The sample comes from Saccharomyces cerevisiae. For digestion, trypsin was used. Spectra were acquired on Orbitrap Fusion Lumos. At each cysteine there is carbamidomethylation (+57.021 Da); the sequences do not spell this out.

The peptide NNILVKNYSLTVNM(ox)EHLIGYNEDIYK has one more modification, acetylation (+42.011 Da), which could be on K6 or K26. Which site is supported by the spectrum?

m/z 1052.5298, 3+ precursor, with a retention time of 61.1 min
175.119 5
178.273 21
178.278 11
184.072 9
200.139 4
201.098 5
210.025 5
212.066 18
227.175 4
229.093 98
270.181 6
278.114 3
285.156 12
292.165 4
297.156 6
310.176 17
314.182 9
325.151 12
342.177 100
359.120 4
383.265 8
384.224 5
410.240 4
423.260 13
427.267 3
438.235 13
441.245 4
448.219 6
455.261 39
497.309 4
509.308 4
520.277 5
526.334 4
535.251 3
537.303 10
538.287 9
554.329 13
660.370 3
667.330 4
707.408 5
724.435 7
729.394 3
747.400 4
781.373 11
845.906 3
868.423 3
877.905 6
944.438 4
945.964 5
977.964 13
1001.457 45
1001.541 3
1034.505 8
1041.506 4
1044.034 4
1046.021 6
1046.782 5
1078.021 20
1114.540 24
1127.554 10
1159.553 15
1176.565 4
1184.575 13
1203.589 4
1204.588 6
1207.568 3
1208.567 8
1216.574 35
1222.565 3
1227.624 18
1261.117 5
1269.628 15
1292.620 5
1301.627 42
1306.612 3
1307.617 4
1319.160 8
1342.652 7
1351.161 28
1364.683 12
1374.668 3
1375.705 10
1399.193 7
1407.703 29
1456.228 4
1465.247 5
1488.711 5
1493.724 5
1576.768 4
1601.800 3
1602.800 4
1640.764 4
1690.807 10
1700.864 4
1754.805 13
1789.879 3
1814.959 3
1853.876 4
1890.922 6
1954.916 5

The residue carrying it is K6: NNILVK(ac)NYSLTVNM(ox)EHLIGYNEDIYK. The ion evidence from y8 at 1001.457, y9 at 1114.540 and y20(2+) at 1216.574 matches a modified K6 and not a modification on K26.

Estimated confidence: 90%
Fragment matches:
- y2 +YK, 310.18
- y3 +I, 423.26
- y4 +D, 538.29
- y5 +E, 667.33
- y6 +N, 781.37
- y7 +Y, 944.44
- y8 +G, 1001.46
- y9 +I, 1114.54
- y10 +L, 1227.62
- y11 +H, 1364.68
- y12 +E, 1493.72
- y13 +M(ox), 1640.76
- y14 +N, 1754.81
- y14(2+), 877.91
- y15 +V, 1853.88
- y16 +T, 1954.92
- y16(2+), 977.96
- y17(2+) +L, 1034.51
- y18(2+) +S, 1078.02
- y19(2+) +Y, 1159.55
- y20(2+) +N, 1216.57
- y21(2+) +K(ac), 1301.63
- y22(2+) +V, 1351.16
- y23(2+) +L, 1407.70
- b2 +NN, 229.09
- b3 +I, 342.18
- b4 +L, 455.26
- b5 +V, 554.33
- b6 +K(ac), 724.44
- b8 +NY, 1001.54
- y2-18, 292.17
- y4-18, 520.28
- y13-64, 1576.77
- y14-64, 1690.81
- y14-64(2+), 845.91
- y15-64, 1789.88
- y16-64, 1890.92
- y16-64(2+), 945.96
- y18-64(2+), 1046.02
- y19-64(2+), 1127.55
- y20-64(2+), 1184.58
- y20-18(2+), 1207.57
- y21-64(2+), 1269.63
- y21-18(2+), 1292.62
- y22-64(2+), 1319.16
- y22-17(2+), 1342.65
- y23-64(2+), 1375.71
- y23-17(2+), 1399.19
- b2-17, 212.07
- b3-17, 325.15
- b4-17, 438.24
- b5-17, 537.30
- b6-17, 707.41
- a2, 201.10
- a3, 314.18
- a4, 427.27
- a5, 526.33
- IL internal, 227.18
- VK(ac) internal, 270.18
- NY internal, 278.11
- K(ac)N internal, 285.16
- NED internal, 359.12
- LVK(ac) internal, 383.27
- VK(ac)N internal, 384.22
- K(ac)NY internal, 448.22
- LVK(ac)N internal, 497.31
- K(ac)NYS internal, 535.25